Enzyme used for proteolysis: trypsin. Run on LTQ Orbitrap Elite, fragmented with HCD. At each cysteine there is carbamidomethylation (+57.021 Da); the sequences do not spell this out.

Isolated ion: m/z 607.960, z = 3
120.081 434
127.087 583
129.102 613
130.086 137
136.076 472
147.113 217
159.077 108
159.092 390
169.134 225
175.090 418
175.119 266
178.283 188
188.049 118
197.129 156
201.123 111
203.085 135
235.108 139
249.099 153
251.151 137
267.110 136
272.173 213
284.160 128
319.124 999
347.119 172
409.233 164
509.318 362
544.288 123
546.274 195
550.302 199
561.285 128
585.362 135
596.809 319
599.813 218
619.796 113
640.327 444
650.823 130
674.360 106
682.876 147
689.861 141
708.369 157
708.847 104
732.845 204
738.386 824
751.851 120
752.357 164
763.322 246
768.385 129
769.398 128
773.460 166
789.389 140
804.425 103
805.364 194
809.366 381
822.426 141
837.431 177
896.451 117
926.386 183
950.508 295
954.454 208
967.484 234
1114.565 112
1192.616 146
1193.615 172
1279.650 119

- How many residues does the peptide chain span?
  14 residues long.

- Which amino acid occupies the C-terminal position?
  Arginine, R.

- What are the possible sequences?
  CWPVSPLCYLHHPR 99%

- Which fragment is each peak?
  319.124,a2
738.386,y12 2+
136.076,immonium Y
640.327,y10 2+
159.092,immonium W
596.809,y9 2+
175.119,y1
272.173,y2
347.119,b2
1193.615,y9 13C
409.233,y3
1192.616,y9
689.861,y11 2+
284.160,PVS internal
1279.650,y10